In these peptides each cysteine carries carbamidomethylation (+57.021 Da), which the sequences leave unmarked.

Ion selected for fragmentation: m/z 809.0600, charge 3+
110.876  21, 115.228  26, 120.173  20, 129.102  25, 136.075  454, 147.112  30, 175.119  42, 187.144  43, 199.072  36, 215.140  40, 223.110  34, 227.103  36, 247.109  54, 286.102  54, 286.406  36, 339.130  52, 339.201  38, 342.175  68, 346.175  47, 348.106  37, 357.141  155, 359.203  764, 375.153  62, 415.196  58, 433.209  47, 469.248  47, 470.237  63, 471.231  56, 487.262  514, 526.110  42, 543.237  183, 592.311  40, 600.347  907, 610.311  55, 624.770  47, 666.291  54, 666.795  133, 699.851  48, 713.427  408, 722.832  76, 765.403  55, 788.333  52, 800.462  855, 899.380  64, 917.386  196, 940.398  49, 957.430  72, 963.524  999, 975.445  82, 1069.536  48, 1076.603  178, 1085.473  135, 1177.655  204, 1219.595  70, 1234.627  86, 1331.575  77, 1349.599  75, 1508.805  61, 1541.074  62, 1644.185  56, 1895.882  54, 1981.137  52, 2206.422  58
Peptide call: Q(deam)SSAPTSQEPAYTLYSLIQPSR (highly likely, 90%)
Modifications: deamidation on Q1 | Chemical formula: C106H165N27O38 | Calculated monoisotopic mass: 2424.1809 Da | Backbone bonds with an ion: 13 of 21 | Organism: Homo sapiens | Observed mass: 2424.158 Da | Residues the ladder does not order: Q1-A4, P5-Q8, P10-A11, P20-S21
Labelled peaks:
963.52  y8
600.35  y5
800.46  y7
359.20  y3
487.26  y4
136.08  Y immonium
713.43  y6
1177.66  y10
917.39  b9
543.24  internal PTSQE
1076.60  y9
357.14  b4-H2O
1085.47  b11
1331.58  b13-H2O
1349.60  b13
342.18  y3-NH3
899.38  b9-H2O
470.24  y4-NH3
375.15  b4
1508.81  y13
286.10  b3-H2O
788.33  b8
433.21  internal PAYT
469.25  y4-H2O
187.14  internal TL-CO
175.12  y1
215.14  internal TL
339.20  internal IQP
199.07  b2-H2O
227.10  internal EP

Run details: The biological material was derived from Homo sapiens. Ion dissociation was performed by HCD.